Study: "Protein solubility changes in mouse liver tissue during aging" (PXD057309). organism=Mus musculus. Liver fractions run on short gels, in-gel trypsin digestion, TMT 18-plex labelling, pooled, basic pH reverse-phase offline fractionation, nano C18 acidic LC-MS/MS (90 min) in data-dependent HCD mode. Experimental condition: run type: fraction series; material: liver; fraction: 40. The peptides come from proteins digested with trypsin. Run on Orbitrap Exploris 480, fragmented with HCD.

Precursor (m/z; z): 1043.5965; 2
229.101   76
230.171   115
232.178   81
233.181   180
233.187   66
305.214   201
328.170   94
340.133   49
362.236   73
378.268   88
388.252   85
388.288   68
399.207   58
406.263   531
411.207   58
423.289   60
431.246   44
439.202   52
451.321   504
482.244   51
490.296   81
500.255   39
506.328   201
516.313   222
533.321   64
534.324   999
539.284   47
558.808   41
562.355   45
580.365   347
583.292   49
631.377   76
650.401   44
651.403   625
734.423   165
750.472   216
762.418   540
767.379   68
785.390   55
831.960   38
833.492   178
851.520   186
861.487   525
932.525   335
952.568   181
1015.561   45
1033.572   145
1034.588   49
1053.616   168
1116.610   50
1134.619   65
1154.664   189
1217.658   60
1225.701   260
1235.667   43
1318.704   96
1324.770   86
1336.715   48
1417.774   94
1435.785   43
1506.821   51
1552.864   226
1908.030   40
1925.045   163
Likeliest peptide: (tmtpro)-TQPMVATTTTVAEK(tmtpro)
Estimated probability: 99%
Runners-up: none in contention
Chemical formula: C78[13C]14H158N18[15N]4O29S
Calculated mass: 2085.1637 Da
Explained intensity: 83%
Cleavages seen: 13 of 13
From protein: Methyl-CpG-binding protein 2 (Mecp2, Q9Z2D6)
Protein's organism: Mus musculus
Measured neutral mass: 2085.178 Da
Order not shown by the fragments: none
What each peak is:
PM internal 229.101
whole tag 305.214
PMV internal 328.170
a1 378.268
PMVA internal 399.207
b1 406.263
y1 451.321
PMVAT internal 500.255
a2 506.328
b2-H2O 516.313
b2 534.324
y2-H2O 562.355
y2 580.365
b3 631.377
y3 651.403
a4 734.423
y4 750.472
b4 762.418
y13-H2O(2+) 831.960
a5 833.492
y5 851.520
b5 861.487
b6 932.525
y6 952.568
b7-H2O 1015.561
b7 1033.572
precursor-H2O(2+) 1034.588
y7 1053.616
b8-H2O 1116.610
b8 1134.619
y8 1154.664
b9-H2O 1217.658
y9 1225.701
b9 1235.667
b10-H2O 1318.704
y10 1324.770
b10 1336.715
b11-H2O 1417.774
b11 1435.785
b12 1506.821
y12 1552.864